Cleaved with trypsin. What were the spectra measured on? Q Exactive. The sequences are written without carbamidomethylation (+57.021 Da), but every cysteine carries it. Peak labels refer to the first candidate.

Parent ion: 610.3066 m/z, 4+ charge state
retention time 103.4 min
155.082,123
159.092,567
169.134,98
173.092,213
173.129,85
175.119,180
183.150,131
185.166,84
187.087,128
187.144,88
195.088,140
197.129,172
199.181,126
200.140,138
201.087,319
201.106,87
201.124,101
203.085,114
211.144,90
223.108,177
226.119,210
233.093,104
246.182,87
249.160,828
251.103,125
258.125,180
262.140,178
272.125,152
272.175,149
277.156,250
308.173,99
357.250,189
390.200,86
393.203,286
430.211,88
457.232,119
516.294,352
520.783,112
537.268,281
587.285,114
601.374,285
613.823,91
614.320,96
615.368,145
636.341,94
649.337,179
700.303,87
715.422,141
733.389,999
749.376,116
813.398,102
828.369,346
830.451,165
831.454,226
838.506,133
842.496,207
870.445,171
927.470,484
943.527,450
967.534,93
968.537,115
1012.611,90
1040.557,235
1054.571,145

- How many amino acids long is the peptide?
  23 residues long.

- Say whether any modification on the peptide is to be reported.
  No, none.

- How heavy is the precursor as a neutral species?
  Evaluating 4 × (m/z − 1.00728) gives 2437.197 Da.

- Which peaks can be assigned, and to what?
  733.389,y6
159.092,Imm-W
927.470,y8
828.369,b9
537.268,y4
1040.557,y9
226.119,b3
649.337,y11^2
262.140,y2
870.445,y7
272.125,internal-AEA
187.087,y3-17^2
749.376,y13^2
587.285,internal-PVFQD
520.783,y9^2
308.173,internal-LGH
614.320,y10^2 13C
636.341,y5
613.823,y10^2
390.200,y3

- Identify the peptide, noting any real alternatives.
  AGPMNKGDGIAEAWLGHPVFQDK (0.99)

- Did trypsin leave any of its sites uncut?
  The peptide has 1, after K6.

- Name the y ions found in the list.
  y2, y3, y4, y5, y6, y7, y8, y9, y10, y11 and y13.